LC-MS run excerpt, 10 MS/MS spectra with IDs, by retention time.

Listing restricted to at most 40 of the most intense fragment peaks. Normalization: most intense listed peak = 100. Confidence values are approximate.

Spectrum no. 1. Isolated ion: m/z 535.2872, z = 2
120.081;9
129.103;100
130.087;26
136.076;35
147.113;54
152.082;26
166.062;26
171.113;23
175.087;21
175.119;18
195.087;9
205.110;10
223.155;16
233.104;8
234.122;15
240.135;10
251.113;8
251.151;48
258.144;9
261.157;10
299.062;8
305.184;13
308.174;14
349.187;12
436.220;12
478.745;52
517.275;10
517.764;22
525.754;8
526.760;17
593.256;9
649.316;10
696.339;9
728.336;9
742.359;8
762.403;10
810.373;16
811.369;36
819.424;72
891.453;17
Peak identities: {"147.113": "y1 +K", "305.184": "y3 +SA", "649.316": "y6 +SQE", "762.403": "y7 +L", "819.424": "y8 +G", "478.745": "y9(2+) +H", "251.151": "b2 +LH", "308.174": "b3 +G", "129.103": "y1-H2O", "130.087": "y1-NH3", "223.155": "a2", "240.135": "int GLS-H2O", "258.144": "int GLS"}
Likeliest peptide: LHGLSQESAK
Posterior probability: 0.99
Other candidates: none found
Modifications: none | Precursor mass error: +3.2 ppm | Share of listed intensity explained: 51% | Backbone bonds with an ion: 6 of 9 | Protein's organism: Bombyx mori | Observed mass: 1068.560 Da

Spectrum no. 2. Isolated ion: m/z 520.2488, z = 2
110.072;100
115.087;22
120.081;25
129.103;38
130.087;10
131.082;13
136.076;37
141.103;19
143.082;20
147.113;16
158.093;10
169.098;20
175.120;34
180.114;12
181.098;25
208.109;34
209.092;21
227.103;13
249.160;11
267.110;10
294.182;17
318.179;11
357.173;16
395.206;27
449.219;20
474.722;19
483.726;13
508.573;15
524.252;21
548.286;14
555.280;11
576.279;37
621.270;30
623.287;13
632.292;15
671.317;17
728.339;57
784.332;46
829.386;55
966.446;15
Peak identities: {"147.113": "y1 +K", "318.179": "y3 +GN", "449.219": "y4 +M", "621.270": "y6 +GD", "784.332": "y7 +Y", "143.082": "b2 +AA", "129.103": "y1-H2O", "130.087": "y1-NH3", "115.087": "a2", "136.076": "Y immonium"}
Likeliest peptide: AAIYGDMGNK
Posterior probability: 0.99
Other candidates: none found
Modifications: none | Precursor mass error: +2.5 ppm | Share of listed intensity explained: 26% | Backbone bonds with an ion: 6 of 9 | Protein's organism: Bombyx mori | Observed mass: 1038.483 Da
Probable co-eluting peptide: QPAPAEHTGFEYGR, 3+, precursor 520.58. Ions: y1 175.120, y3 395.206, y4 524.252, y5 671.317, y6 728.339, y7 829.386, y8 966.446

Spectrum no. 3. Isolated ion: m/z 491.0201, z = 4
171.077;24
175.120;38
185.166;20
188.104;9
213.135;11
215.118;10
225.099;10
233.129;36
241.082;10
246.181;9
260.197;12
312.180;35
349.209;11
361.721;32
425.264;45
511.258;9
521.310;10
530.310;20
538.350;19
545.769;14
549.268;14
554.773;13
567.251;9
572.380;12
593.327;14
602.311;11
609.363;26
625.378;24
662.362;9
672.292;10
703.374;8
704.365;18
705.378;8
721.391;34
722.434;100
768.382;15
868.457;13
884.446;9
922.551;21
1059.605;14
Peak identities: {"175.120": "y1 +R", "312.180": "y2 +H", "425.264": "y3 +L", "213.135": "y3(2+)", "538.350": "y4 +L", "625.378": "y5 +S", "722.434": "y6 +P", "361.721": "y6(2+)", "922.551": "y8 +SI", "1059.605": "y9 +H", "530.310": "y9(2+)", "672.292": "b7-H2O", "884.446": "b9-H2O", "511.258": "b10-H2O(2+)", "554.773": "b11-H2O(2+)", "188.104": "a2", "225.099": "int HS"}
Likeliest peptide: QSSSTAQLVHSIPSLLHR
Posterior probability: 0.90
Other candidates: none found
Modifications: none | Precursor mass error: +1.2 ppm | Share of listed intensity explained: 55% | Backbone bonds with an ion: 8 of 17 | Observed mass: 1960.051 Da

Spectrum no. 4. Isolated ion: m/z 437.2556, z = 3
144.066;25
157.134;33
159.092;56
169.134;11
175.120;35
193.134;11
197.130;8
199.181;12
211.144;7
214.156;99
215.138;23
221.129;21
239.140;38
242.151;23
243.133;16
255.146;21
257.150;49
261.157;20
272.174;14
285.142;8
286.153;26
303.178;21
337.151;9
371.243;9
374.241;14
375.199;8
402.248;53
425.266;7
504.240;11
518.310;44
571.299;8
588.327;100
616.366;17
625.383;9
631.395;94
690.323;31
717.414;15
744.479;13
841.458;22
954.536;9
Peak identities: {"175.120": "y1 +R", "425.266": "y3 +LH", "625.383": "y5 +SI", "841.458": "y7 +SE", "954.536": "y8 +L", "243.133": "b2 +LE", "215.138": "a2"}
Likeliest peptide: LEILSESILHR
Posterior probability: 0.90
Other candidates: none found
Modifications: none | Precursor mass error: +3.7 ppm | Share of listed intensity explained: 12% | Backbone bonds with an ion: 6 of 10 | Observed mass: 1308.745 Da

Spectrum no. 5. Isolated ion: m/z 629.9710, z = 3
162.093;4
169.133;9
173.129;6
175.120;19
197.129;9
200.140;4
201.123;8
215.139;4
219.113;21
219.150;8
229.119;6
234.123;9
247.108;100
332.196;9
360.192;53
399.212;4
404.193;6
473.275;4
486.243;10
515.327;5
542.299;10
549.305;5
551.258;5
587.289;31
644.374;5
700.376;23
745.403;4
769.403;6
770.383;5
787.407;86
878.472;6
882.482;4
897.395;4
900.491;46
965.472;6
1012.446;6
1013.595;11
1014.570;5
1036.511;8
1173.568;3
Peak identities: {"175.120": "y1 +R", "404.193": "y4 +GGD", "551.258": "y5 +F", "965.472": "y9", "1036.511": "y10 +A", "1173.568": "y11 +H", "587.289": "y11(2+)", "234.123": "a2"}
Likeliest peptide: NFNEPLHATAEIFGGDR
Posterior probability: 0.90
Other candidates: none found
Modifications: none | Precursor mass error: +0.0 ppm | Share of listed intensity explained: 15% | Backbone bonds with an ion: 6 of 16 | Protein's organism: Bombyx mori | Observed mass: 1886.891 Da

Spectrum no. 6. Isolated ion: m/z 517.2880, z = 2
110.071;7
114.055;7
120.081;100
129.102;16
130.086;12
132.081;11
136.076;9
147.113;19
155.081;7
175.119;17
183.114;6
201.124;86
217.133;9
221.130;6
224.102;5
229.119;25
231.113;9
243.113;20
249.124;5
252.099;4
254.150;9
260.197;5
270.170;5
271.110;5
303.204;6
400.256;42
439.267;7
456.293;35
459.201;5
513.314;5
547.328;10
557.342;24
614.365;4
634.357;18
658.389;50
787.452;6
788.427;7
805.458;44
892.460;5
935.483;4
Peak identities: {"175.119": "y1 +R", "456.293": "y4 +PAL", "557.342": "y5 +T", "658.389": "y6 +T", "805.458": "y7 +F", "229.119": "b2 +DL", "439.267": "y4-NH3", "270.170": "y5-H2O(2+)", "787.452": "y7-H2O", "788.427": "y7-NH3", "201.124": "a2", "221.130": "int FT-CO", "231.113": "int FT-H2O", "249.124": "int FT", "120.081": "F immonium"}
Likeliest peptide: DLFTTPALR
Posterior probability: 0.99
Other candidates: none found
Modifications: none | Precursor mass error: +1.0 ppm | Share of listed intensity explained: 63% | Backbone bonds with an ion: 5 of 8 | Observed mass: 1032.561 Da

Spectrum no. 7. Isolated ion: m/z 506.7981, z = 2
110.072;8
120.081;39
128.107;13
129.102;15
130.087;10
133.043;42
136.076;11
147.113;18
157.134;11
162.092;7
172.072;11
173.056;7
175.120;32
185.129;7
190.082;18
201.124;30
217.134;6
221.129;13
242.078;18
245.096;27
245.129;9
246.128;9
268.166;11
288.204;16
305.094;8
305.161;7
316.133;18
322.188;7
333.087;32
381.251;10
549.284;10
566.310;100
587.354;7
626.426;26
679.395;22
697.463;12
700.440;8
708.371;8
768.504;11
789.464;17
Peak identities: {"147.113": "y1 +K", "626.426": "y6", "697.463": "y7 +A", "768.504": "y8 +A", "245.096": "b2 +(ac)-AM", "316.133": "b3 +A", "129.102": "y1-H2O", "130.087": "y1-NH3"}
Likeliest peptide: (ac)-AMAAPGIIVK
Posterior probability: 0.90
Other candidates: none found
Modifications: acetylation on the N-terminus | Precursor mass error: +2.9 ppm | Share of listed intensity explained: 20% | Backbone bonds with an ion: 4 of 9 | Observed mass: 1011.582 Da

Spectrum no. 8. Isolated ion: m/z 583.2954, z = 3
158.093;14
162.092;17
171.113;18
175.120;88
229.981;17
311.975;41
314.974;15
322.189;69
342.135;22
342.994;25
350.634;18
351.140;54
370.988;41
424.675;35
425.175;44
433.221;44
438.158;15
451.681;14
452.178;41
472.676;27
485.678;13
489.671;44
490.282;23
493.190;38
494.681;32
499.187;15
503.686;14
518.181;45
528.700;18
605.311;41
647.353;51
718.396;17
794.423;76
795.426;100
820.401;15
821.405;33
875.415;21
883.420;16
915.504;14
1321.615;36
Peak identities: {"175.120": "y1 +R", "490.282": "y4 +MIA", "605.311": "y5 +D", "718.396": "y6 +L", "1321.615": "y11", "171.113": "b2 +VA", "883.420": "b9", "158.093": "y1-NH3"}
Likeliest peptide: VAGAKPEDDFLDMIAR
Posterior probability: 0.90
Other candidates: none found
Modifications: none | Precursor mass error: +1.9 ppm | Share of listed intensity explained: 19% | Backbone bonds with an ion: 7 of 15 | Observed mass: 1746.864 Da

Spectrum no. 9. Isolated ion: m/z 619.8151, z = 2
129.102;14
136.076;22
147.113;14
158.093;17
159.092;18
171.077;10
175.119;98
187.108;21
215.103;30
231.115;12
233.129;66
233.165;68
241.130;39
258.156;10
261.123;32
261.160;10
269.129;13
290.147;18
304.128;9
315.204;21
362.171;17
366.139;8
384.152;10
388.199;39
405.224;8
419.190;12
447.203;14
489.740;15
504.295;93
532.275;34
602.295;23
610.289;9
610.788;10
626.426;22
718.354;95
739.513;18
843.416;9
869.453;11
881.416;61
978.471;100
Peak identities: {"175.119": "y1 +R", "290.147": "y2 +D", "419.190": "y3 +E", "532.275": "y4 +I", "718.354": "y5 +W", "881.416": "y6 +Y", "978.471": "y7 +P", "489.740": "y7(2+)", "261.160": "b2 +FI", "158.093": "y1-NH3", "233.165": "a2", "233.129": "int PY-CO", "261.123": "int PY", "447.203": "int PYW", "136.076": "Y immonium", "159.092": "W immonium"}
Likeliest peptide: FIPYWIEDR
Posterior probability: 0.99
Other candidates: none found
Modifications: none | Precursor mass error: +2.0 ppm | Share of listed intensity explained: 59% | Backbone bonds with an ion: 7 of 8 | Protein's organism: Bombyx mori | Observed mass: 1237.616 Da

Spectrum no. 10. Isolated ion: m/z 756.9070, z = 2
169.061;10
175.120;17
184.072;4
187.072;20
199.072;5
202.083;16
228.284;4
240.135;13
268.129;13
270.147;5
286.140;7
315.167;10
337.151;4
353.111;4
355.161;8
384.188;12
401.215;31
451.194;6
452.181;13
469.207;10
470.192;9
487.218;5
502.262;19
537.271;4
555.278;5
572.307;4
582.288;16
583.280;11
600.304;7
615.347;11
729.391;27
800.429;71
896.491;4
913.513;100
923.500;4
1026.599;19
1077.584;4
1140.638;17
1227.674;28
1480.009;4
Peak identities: {"175.120": "y1 +R", "401.215": "y3 +PE", "502.262": "y4 +T", "615.347": "y5 +L", "729.391": "y6 +N", "800.429": "y7 +A", "913.513": "y8 +I", "1026.599": "y9 +I", "1140.638": "y10 +N", "1227.674": "y11 +S", "187.072": "b2 +EG", "286.140": "b3 +V", "487.218": "b5 +SN", "600.304": "b6 +I", "384.188": "y3-NH3", "896.491": "y8-NH3", "169.061": "b2-H2O", "268.129": "b3-H2O", "355.161": "b4-H2O", "469.207": "b5-H2O", "470.192": "b5-NH3", "582.288": "b6-H2O", "583.280": "b6-NH3", "572.307": "a6", "184.072": "int SN-H2O", "202.083": "int SN", "315.167": "int SNI"}
Likeliest peptide: EGVSNIIANLTPER
Posterior probability: 0.99
Other candidates: none found
Modifications: none | Precursor mass error: +3.4 ppm | Share of listed intensity explained: 87% | Backbone bonds with an ion: 11 of 13 | Protein's organism: Bombyx mori | Observed mass: 1511.799 Da

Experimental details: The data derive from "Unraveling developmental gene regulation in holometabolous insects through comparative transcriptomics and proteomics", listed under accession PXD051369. The sample analysed here came from Bombyx mori. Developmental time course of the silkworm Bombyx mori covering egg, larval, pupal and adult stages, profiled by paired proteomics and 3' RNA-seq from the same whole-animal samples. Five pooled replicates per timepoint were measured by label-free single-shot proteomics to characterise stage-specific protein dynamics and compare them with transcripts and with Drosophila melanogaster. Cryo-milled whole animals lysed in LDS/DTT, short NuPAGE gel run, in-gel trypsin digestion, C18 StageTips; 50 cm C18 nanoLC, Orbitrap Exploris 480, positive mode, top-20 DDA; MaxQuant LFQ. Recorded for this sample: material: whole animal; time: pupa, day 3 post-pupation; stage: pupa. Digestion enzyme: trypsin. Mass spectrometer: Orbitrap Exploris 480. Fragmentation method: HCD.